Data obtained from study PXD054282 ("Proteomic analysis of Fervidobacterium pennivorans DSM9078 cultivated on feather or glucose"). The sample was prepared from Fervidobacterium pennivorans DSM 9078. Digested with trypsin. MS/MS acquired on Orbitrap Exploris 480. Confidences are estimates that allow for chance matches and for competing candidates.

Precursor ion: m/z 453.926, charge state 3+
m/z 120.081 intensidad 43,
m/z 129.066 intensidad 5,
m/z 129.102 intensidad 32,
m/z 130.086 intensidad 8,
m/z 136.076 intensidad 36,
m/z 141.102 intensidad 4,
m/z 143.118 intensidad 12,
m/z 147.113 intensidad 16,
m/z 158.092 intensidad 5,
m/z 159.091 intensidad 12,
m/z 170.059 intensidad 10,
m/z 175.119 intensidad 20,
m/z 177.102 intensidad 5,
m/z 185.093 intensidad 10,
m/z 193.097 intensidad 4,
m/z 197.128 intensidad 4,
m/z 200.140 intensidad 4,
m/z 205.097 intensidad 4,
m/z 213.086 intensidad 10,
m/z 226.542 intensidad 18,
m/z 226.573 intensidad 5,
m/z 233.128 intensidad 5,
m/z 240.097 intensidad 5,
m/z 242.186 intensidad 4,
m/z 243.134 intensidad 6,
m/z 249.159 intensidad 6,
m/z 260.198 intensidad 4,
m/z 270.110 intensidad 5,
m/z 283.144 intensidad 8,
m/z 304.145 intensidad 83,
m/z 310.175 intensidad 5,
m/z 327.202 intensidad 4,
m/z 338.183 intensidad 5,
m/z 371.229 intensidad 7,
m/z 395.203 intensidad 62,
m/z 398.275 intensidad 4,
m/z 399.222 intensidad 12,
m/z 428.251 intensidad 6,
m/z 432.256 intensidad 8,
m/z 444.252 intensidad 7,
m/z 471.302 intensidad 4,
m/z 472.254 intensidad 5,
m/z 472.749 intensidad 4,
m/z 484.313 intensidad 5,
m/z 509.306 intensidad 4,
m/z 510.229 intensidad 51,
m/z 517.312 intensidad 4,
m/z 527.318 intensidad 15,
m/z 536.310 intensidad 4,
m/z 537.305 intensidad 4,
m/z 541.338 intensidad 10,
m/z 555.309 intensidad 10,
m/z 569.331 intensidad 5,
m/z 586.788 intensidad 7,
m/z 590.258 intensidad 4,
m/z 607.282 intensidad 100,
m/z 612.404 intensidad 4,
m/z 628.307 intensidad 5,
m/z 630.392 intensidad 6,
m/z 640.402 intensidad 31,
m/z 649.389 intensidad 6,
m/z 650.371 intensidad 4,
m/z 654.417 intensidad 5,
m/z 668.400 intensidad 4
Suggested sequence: IKEIVGIPDGYR (low); alternatively IKELVGIPDGYR (low)
Explained peaks (first sequence):
175.12 → y1
338.18 → y2
395.20 → y3
510.23 → y4
607.28 → y5
304.15 → y5²⁺
242.19 → b2
371.23 → b3
484.31 → b4
640.40 → b6
158.09 → y1-NH3
590.26 → y5-NH3
612.40 → a6
185.09 → int(PD-CO)
213.09 → int(PD)
243.13 → int(EI)
270.11 → int(PDG)
399.22 → int(EIVG)
136.08 → immonium Y